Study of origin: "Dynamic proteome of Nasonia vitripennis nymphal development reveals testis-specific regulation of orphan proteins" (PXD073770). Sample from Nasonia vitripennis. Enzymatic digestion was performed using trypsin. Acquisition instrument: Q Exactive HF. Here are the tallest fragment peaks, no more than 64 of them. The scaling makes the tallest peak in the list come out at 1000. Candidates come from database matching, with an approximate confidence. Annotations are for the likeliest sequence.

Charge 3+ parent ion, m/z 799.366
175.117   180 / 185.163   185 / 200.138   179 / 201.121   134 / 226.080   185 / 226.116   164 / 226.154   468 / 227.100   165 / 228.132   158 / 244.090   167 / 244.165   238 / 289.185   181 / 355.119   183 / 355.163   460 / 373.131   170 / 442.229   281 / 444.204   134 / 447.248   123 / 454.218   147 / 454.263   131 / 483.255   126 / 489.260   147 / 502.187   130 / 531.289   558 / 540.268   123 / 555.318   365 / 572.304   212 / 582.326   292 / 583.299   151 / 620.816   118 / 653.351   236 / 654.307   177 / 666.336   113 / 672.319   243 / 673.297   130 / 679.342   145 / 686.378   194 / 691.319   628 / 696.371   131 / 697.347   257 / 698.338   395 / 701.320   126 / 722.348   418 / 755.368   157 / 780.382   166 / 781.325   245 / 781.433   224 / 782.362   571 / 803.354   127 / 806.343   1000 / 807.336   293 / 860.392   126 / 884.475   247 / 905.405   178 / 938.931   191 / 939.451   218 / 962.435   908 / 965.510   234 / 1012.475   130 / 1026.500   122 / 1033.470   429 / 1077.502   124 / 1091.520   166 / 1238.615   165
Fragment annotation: {"175.117": "y(1)", "226.080": "b(2)-H2O", "228.132": "internal-AGV", "244.090": "b(2)", "355.119": "b(3)-H2O", "373.131": "b(3)", "444.204": "y(8)-H2O^2", "502.187": "b(4)-H2O", "531.289": "y(5)", "673.297": "y(6)-H2O", "691.319": "y(6)", "803.354": "y(15)^2", "806.343": "y(7)", "905.405": "y(8)", "938.931": "y(18)^2", "962.435": "y(9)", "1012.475": "y(19)^2", "1033.470": "y(10)"}
Interpretation: ENEFSALKNSNEAGVDC(+57.02)PSTAR (99%)
Explained intensity: 36%; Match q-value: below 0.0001; Protein's organism: Nasonia vitripennis; Neutral mass: 2395.076 Da